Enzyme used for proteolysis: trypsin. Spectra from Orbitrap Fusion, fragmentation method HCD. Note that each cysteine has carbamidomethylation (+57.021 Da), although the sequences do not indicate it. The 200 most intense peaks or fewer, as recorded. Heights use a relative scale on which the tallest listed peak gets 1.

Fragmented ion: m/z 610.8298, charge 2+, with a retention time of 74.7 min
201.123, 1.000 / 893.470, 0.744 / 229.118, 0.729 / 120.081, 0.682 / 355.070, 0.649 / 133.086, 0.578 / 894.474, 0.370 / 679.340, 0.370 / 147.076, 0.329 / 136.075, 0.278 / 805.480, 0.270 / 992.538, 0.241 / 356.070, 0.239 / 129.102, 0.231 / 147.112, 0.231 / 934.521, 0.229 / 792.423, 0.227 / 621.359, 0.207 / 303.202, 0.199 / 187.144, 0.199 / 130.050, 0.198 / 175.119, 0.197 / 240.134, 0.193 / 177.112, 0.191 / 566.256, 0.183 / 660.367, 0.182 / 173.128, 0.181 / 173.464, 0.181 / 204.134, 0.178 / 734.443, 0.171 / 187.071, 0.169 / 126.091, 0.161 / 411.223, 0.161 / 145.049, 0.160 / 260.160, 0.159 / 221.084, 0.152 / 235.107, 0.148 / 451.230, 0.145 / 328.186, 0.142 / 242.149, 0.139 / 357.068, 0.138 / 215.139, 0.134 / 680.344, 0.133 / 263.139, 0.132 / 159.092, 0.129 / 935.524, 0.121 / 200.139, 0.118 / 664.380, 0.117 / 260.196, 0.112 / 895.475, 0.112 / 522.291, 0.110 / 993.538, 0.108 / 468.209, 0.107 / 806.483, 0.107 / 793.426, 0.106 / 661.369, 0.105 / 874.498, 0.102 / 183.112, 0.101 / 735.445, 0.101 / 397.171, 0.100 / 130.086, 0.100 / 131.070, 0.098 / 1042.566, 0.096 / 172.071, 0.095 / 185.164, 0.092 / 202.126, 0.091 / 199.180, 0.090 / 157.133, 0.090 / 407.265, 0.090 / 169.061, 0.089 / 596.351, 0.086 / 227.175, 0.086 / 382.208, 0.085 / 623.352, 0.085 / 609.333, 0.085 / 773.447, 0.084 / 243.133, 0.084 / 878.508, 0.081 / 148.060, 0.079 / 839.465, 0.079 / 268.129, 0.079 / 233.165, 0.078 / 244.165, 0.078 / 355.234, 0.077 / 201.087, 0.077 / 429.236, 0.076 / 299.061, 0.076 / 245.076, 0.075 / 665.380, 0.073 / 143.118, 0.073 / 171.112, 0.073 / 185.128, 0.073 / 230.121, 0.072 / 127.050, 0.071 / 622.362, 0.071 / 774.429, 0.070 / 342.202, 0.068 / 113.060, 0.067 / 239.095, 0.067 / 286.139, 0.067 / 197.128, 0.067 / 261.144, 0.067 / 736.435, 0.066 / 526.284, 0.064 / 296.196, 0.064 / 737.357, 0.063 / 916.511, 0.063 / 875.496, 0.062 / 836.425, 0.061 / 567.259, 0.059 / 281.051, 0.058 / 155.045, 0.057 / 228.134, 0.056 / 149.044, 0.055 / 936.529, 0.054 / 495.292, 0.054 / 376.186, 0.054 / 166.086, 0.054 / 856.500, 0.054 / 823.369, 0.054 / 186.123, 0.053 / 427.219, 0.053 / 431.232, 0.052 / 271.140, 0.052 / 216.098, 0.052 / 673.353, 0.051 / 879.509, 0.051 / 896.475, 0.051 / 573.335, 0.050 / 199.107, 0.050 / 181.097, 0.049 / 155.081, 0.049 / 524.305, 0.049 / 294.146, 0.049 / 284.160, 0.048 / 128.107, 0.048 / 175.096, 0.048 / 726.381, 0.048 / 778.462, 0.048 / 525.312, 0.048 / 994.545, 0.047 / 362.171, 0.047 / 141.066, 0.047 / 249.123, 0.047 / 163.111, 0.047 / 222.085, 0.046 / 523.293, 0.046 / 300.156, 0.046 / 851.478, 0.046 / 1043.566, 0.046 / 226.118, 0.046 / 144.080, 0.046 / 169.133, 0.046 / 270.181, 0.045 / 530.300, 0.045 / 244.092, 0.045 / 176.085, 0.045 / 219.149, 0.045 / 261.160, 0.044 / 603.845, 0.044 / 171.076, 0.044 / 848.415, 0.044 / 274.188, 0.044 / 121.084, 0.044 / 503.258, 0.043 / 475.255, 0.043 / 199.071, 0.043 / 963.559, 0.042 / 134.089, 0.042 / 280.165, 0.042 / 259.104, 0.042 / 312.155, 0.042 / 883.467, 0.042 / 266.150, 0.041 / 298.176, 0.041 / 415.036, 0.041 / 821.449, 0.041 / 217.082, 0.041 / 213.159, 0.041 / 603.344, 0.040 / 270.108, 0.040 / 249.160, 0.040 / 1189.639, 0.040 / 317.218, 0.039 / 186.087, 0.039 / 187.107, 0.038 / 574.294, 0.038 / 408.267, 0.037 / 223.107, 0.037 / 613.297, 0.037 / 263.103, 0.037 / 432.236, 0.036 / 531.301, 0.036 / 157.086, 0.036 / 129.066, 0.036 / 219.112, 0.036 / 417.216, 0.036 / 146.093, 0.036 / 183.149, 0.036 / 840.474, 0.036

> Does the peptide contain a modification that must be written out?
No modification to report.

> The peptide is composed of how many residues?
It has 10 residues.

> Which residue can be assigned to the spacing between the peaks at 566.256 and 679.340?
The observed gap, 113.084, agrees with the residue mass of leucine or isoleucine (L/I), 113.084.

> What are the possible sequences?
DLVTILDFER 0.99

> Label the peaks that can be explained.
| m/z | ion |
|---|---|
| 175.119 | y1 |
| 451.230 | y3 |
| 566.256 | y4 |
| 679.340 | y5 |
| 792.423 | y6 |
| 893.470 | y7 |
| 992.538 | y8 |
| 229.118 | b2 |
| 328.186 | b3 |
| 429.236 | b4 |
| 411.223 | b4-18 |
| 524.305 | b5-18 |
| 201.123 | a2 |
| 342.202 | int ILD |
| 376.186 | int LDF |
| 120.081 | immonium F |
| 121.084 | immonium F 13C |
| 202.126 | a2 13C |
| 230.121 | b2 13C |
| 567.259 | y4 13C |
| 680.344 | y5 13C |
| 793.426 | y6 13C |
| 894.474 | y7 13C |
| 895.475 | y7 13C2 |
| 896.475 | y7 13C3 |
| 993.538 | y8 13C |
| 994.545 | y8 13C2 |